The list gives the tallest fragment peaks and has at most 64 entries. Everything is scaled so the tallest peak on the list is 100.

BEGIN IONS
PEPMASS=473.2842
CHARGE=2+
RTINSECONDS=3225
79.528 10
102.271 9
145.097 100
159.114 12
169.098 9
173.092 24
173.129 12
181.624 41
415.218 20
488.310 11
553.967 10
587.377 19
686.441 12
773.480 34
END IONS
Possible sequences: {"TASVVELVK": "confident"}
Chemical formula: C42H76N10O14
Monoisotopic mass: 944.5542 Da
Mass error: -0.4 ppm
Intensity explained: 68%
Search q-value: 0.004
Specificity: one end was not made by the enzyme
Residues the ladder does not order: T1-A2, E6-K9
Annotation: 145.097 is a2; 173.092 is b2; 415.218 is internal-SVVE; 488.310 is y4; 587.377 is y5; 686.441 is y6; 773.480 is y7

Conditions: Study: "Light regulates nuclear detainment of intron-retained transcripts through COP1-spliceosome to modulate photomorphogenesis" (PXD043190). Source species: Arabidopsis thaliana. Experimental condition: genotype: DCS1 overexpression (YFP tag); treatment: immunoprecipitation bait DCS1 (YFP tag). Digestion enzyme: trypsin. For these measurements the instrument was Orbitrap Fusion and fragmentation was done by HCD.